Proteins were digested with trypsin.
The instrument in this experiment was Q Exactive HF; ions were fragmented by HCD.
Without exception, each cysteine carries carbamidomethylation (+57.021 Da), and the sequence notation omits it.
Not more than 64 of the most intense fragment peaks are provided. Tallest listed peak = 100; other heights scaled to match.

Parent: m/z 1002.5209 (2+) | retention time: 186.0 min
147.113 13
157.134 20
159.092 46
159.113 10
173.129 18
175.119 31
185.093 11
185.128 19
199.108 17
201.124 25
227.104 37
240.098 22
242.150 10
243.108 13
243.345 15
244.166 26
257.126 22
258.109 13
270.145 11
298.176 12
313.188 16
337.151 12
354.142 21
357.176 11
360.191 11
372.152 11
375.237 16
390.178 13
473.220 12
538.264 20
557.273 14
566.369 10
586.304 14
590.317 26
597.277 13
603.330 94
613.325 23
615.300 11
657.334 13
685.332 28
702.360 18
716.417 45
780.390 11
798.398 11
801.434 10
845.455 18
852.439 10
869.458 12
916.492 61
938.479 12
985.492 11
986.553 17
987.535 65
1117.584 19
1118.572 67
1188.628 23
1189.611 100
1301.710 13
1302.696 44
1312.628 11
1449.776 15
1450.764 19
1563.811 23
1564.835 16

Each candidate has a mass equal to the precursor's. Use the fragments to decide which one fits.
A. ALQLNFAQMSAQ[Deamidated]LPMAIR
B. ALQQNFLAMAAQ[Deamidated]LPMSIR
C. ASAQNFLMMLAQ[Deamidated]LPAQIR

ALQQNFLAMAAQ[Deamidated]LPMSIR, candidate B.

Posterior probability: 99%
What each peak is:
157.134: a2
173.129: int SI-CO
175.119: y1
185.128: b2
201.124: int SI
242.150: int LQ
243.108: int QN
257.126: int QQ
313.188: b3
375.237: y3
390.178: int QNF
538.264: b5-NH3
586.304: y5-NH3
603.330: y5
685.332: b6-NH3
702.360: b6
716.417: y6
845.455: y7
869.458: b8-NH3
916.492: y8
987.535: y9
1118.572: y10
1189.611: y11
1302.696: y12
1449.776: y13
1563.811: y14